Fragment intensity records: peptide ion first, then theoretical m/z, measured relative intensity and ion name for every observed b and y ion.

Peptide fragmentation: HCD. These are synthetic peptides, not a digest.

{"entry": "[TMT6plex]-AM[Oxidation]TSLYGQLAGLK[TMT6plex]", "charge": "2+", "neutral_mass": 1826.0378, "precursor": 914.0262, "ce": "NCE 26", "mass": [301.207, 376.276, 448.243, 489.360, 546.381, 549.290, 617.418, 636.322, 730.502, 749.406, 858.561, 912.470, 915.582, 969.491, 1078.646, 1097.550, 1191.730, 1210.634, 1278.762, 1281.671, 1338.693, 1379.810, 1451.777, 1526.845], "int": [30, 100, 18, 18, 78, 18, 50, 19, 34, 39, 13, 46, 65, 10, 49, 23, 18, 26, 29, 32, 13, 16, 35, 11], "assignment": ["b1", "y1", "b2", "y2", "y3", "b3", "y4", "b4", "y5", "b5", "y6", "b6", "y7", "b7", "y8", "b8", "y9", "b9", "y10", "b10", "b11", "y11", "b12", "y12"]}

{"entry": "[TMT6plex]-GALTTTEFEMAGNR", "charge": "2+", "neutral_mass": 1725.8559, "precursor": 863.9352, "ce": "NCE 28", "mass": [175.119, 287.192, 289.162, 346.183, 358.229, 417.220, 471.313, 548.261, 572.361, 673.408, 677.304, 774.456, 824.372, 903.498, 953.415, 1050.567, 1054.462, 1155.510, 1179.609, 1256.558, 1310.650, 1369.642, 1381.687, 1438.708, 1440.679, 1552.751], "int": [47, 38, 6, 17, 90, 19, 100, 85, 63, 33, 15, 25, 66, 82, 19, 23, 25, 40, 68, 57, 23, 33, 20, 9, 11, 15], "assignment": ["y1", "b1", "y2", "y3", "b2", "y4", "b3", "y5", "b4", "b5", "y6", "b6", "y7", "b7", "y8", "b8", "y9", "y10", "b9", "y11", "b10", "y12", "b11", "b12", "y13", "b13"]}

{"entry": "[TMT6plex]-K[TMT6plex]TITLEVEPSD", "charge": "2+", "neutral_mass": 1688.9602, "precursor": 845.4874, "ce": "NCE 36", "mass": [221.077, 318.130, 508.349, 572.871, 587.428, 622.405, 686.926, 688.476, 801.560, 902.608, 1015.692, 1144.734, 1243.803, 1372.845], "int": [9, 32, 100, 68, 70, 64, 14, 66, 82, 9, 64, 27, 47, 11], "assignment": ["y2", "y3", "b5^2", "b6^2", "b1", "b7^2", "b8^2", "b2", "b3", "b4", "b5", "b6", "b7", "b8"]}

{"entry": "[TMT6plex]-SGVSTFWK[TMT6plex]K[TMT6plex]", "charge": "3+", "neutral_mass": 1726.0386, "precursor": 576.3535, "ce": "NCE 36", "mass": [317.202, 367.270, 374.224, 376.276, 460.310, 473.292, 533.844, 560.324, 584.368, 627.884, 661.372, 676.392, 677.418, 705.929, 733.534, 808.440, 919.613, 994.520, 1254.761], "int": [21, 15, 21, 100, 37, 24, 10, 20, 16, 54, 24, 40, 18, 45, 21, 20, 20, 21, 15], "assignment": ["b1", "y2^2", "b2", "y1", "y3^2", "b3", "y4^2", "b4", "y5^2", "y6^2", "b5", "b8^2", "y7^2", "y8^2", "y2", "b6", "y3", "b7", "y6"]}

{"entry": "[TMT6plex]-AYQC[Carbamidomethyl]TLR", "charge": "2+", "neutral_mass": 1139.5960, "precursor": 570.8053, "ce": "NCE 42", "mass": [175.119, 288.203, 301.207, 389.251, 464.271, 549.281, 592.329, 677.340, 752.360, 840.403, 853.408], "int": [100, 14, 47, 12, 47, 15, 64, 11, 33, 21, 22], "assignment": ["y1", "y2", "b1", "y3", "b2", "y4", "b3", "y5", "b4", "y6", "b5"]}

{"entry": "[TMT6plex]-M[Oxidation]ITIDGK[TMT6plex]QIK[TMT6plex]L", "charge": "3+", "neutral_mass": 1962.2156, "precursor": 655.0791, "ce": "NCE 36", "mass": [377.206, 489.360, 490.290, 544.384, 572.895, 591.337, 630.408, 681.397, 686.950, 704.421, 730.502, 737.474, 794.016, 819.448, 1259.809], "int": [8, 11, 3, 2, 100, 2, 10, 2, 16, 1, 3, 14, 13, 9, 1], "assignment": ["b1", "y2", "b2", "y5^2", "y6^2", "b3", "y7^2", "b8^2", "y8^2", "b4", "y4", "y9^2", "y10^2", "b5", "y7"]}

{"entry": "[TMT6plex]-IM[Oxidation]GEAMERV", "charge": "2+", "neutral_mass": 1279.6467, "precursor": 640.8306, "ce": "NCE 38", "mass": [274.187, 343.254, 403.230, 490.290, 582.291, 605.308, 676.354, 747.391, 791.372, 878.431, 938.407, 1007.474], "int": [75, 100, 10, 15, 21, 67, 28, 38, 40, 20, 7, 16], "assignment": ["y2", "b1", "y3", "b2", "b8^2", "y5", "b4", "b5", "y7", "b6", "y8", "b7"]}

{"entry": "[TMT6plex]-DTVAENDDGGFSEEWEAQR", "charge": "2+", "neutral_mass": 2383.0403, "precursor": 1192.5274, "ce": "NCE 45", "mass": [175.119, 303.178, 345.197, 374.215, 446.245, 503.257, 545.313, 616.350, 689.337, 745.393, 818.379, 859.436, 974.463, 1034.454, 1089.490, 1203.533, 1295.565, 1410.592], "int": [47, 8, 100, 35, 90, 14, 54, 44, 23, 17, 9, 6, 8, 4, 6, 6, 19, 3], "assignment": ["y1", "y2", "b1", "y3", "b2", "y4", "b3", "b4", "y5", "b5", "y6", "b6", "b7", "y8", "b8", "b10", "y11", "y12"]}

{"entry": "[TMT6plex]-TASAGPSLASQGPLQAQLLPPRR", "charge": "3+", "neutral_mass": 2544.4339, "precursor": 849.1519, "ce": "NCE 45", "mass": [175.119, 214.640, 263.166, 331.220, 402.255, 428.273, 489.287, 525.326, 539.828, 560.324, 617.346, 638.410, 673.407, 714.398, 801.430, 879.552, 914.514, 950.589, 985.552, 1072.584, 1078.648, 1200.642, 1257.664, 1288.785, 1345.806], "int": [66, 2, 10, 30, 26, 5, 45, 26, 2, 54, 100, 4, 4, 4, 68, 3, 26, 6, 23, 12, 2, 8, 9, 3, 3], "assignment": ["y1", "y3^2", "y4^2", "y2", "b2", "y3", "b3", "y4", "y9^2", "b4", "b5", "y5", "y12^2", "b6", "b7", "y7", "b8", "y8", "b9", "b10", "y9", "b11", "b12", "y11", "y12"]}

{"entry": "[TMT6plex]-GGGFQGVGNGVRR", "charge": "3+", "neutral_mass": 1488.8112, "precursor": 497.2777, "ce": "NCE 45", "mass": [175.119, 244.159, 287.192, 301.180, 329.691, 344.213, 379.225, 401.235, 407.736, 471.765, 487.310, 548.303, 601.353, 658.374, 676.362, 733.383, 757.443, 814.464, 832.451, 889.473], "int": [61, 3, 6, 1, 4, 12, 2, 100, 3, 1, 3, 54, 4, 17, 24, 26, 1, 3, 1, 1], "assignment": ["y1", "y4^2", "b1", "y5^2", "y6^2", "b2", "y7^2", "b3", "y8^2", "y9^2", "y4", "b4", "y5", "y6", "b5", "b6", "y7", "y8", "b7", "b8"]}

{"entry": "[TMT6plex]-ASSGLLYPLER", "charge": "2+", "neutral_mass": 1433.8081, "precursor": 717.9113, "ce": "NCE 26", "mass": [175.119, 301.207, 304.162, 388.239, 475.271, 514.298, 532.293, 645.377, 677.362, 758.461, 790.446, 903.530, 921.524, 960.551, 1047.583, 1131.661, 1134.615, 1260.704], "int": [88, 45, 4, 21, 13, 32, 7, 25, 18, 65, 14, 6, 100, 15, 17, 11, 48, 55], "assignment": ["y1", "b1", "y2", "b2", "b3", "y4", "b4", "b5", "y5", "b6", "y6", "y7", "b7", "y8", "y9", "b9", "y10", "b10"]}

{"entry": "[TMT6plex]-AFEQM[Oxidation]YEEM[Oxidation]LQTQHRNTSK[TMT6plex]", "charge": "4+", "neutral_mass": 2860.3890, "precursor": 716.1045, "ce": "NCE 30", "mass": [301.207, 376.276, 417.753, 448.276, 463.308, 486.283, 530.286, 550.312, 577.318, 600.836, 616.314, 664.865, 670.669, 705.377, 719.680, 721.407, 794.925, 852.412, 854.404, 859.446, 923.968, 1005.499, 1015.476, 1144.518, 1273.561], "int": [6, 21, 8, 19, 11, 21, 8, 21, 48, 53, 13, 100, 11, 97, 11, 82, 53, 81, 16, 79, 69, 26, 24, 15, 13], "assignment": ["b1", "y1", "y5^2", "b2", "y2", "y6^2", "y11^3", "y7^2", "b3", "y8^2", "y13^3", "y9^2", "y14^3", "b4", "y15^3", "y10^2", "y11^2", "b5", "y18^3", "y12^2", "y13^2", "y14^2", "b6", "b7", "b8"]}

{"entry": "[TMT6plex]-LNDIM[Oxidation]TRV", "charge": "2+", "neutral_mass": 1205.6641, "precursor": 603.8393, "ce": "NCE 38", "mass": [118.086, 274.187, 343.254, 375.235, 457.297, 545.300, 635.354, 685.408, 832.444, 864.424, 933.491], "int": [6, 28, 53, 22, 28, 44, 41, 100, 22, 12, 9], "assignment": ["y1", "y2", "b1", "y3", "b2", "b7^2", "y5", "b4", "b5", "y7", "b6"]}